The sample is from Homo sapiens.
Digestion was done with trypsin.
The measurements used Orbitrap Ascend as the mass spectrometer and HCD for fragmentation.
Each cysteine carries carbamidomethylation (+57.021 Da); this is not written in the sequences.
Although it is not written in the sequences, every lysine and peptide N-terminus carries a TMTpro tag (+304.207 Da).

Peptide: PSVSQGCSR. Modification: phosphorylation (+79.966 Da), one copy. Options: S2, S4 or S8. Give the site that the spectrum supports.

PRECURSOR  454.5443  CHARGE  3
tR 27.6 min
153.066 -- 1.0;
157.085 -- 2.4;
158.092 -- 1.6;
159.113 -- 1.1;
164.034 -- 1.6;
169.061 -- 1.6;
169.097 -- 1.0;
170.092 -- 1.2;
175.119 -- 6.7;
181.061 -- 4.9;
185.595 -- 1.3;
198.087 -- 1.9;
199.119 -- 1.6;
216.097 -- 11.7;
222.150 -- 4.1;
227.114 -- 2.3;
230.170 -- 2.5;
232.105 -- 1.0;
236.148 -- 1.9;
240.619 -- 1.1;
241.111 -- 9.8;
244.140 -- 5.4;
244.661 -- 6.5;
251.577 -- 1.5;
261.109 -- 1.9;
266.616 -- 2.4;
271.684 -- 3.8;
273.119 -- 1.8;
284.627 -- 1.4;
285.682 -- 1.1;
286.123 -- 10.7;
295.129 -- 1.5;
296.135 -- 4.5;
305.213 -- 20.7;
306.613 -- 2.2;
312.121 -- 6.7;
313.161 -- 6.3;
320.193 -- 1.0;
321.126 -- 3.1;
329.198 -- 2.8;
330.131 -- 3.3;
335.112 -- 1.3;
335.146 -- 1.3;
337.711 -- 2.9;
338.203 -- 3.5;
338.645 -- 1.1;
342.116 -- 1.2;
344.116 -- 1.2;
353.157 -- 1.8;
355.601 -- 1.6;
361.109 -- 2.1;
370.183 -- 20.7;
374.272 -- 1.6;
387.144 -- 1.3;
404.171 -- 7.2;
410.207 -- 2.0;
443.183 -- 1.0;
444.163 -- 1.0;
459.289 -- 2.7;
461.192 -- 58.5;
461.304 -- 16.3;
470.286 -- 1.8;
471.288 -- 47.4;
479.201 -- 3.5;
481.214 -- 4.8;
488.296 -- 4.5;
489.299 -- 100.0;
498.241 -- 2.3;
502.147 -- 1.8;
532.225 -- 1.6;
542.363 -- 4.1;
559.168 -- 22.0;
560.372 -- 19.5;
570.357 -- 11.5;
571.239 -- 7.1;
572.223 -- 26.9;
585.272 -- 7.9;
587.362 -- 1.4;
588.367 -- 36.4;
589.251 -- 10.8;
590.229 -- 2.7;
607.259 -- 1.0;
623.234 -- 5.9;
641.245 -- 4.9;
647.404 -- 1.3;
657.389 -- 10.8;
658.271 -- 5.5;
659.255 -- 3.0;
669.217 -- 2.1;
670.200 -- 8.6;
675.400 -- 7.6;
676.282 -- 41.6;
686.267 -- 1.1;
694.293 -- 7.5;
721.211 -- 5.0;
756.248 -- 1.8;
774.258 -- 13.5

Modification site S8, peptide PSVSQGCS(ph)R. What is seen for y3 at 502.147, y4 at 559.168 and b4 at 675.400 fits S8 and does not fit S4. The evidence from b2 at 489.299, y4 at 559.168 and b3 at 588.367 fits S8 and not S2.

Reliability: 0.99
Identified fragments:
158.092 → y1-17
175.119 → y1
198.087 → internal SQ-18
216.097 → internal SQ
244.140 → y2-98
251.577 → y3^2
273.119 → internal SQG
295.129 → y5-98^2
305.213 → cleaved tag
335.112 → y5-18^2
338.645 → y6-98^2
342.116 → y2
344.116 → y5^2
374.272 → a1
404.171 → y3-98
461.192 → y4-98
461.304 → a2
471.288 → b2-18
489.299 → b2
502.147 → y3
559.168 → y4
560.372 → a3
570.357 → b3-18
588.367 → b3
589.251 → y5-98
647.404 → a4
657.389 → b4-18
669.217 → y5-18
670.200 → y5-17
675.400 → b4
676.282 → y6-98
756.248 → y6-18
774.258 → y6